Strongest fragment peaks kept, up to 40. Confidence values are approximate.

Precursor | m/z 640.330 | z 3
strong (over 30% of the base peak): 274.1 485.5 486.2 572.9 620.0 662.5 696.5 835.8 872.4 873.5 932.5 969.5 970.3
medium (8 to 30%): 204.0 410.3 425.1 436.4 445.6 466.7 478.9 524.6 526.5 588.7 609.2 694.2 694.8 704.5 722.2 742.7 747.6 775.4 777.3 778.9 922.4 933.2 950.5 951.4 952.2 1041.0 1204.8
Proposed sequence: LHEREPSTPPLSWDVR (very likely)
Modified residues: none
Molecular formula: C85H131N25O26
Calculated mass: 1917.9697 Da
Share of listed intensity explained: 44%
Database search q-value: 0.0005
Order not fixed by the main ion series: L1-S7, S12-D14, V15-R16
Marked peaks:
485.5,y8++
274.1,y2
872.4,y7
873.5,y7 isotope
662.5,y5
572.9,b10++
969.5,y8
524.6,b9++
425.1,b7++
466.7,b8-H2O++
775.4,y6
950.5,b8

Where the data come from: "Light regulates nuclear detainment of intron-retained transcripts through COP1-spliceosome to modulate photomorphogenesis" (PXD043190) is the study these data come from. The sample was sourced from Arabidopsis thaliana. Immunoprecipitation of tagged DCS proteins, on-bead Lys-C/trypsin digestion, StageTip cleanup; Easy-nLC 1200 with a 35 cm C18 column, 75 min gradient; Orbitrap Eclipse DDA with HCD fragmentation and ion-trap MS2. The sample: genotype: DCS6 overexpression (YFP tag); treatment: immunoprecipitation bait DCS6 (YFP tag). The digest was prepared with trypsin. Fragmentation type: HCD. Expect fragment mass errors of up to 0.5 m/z.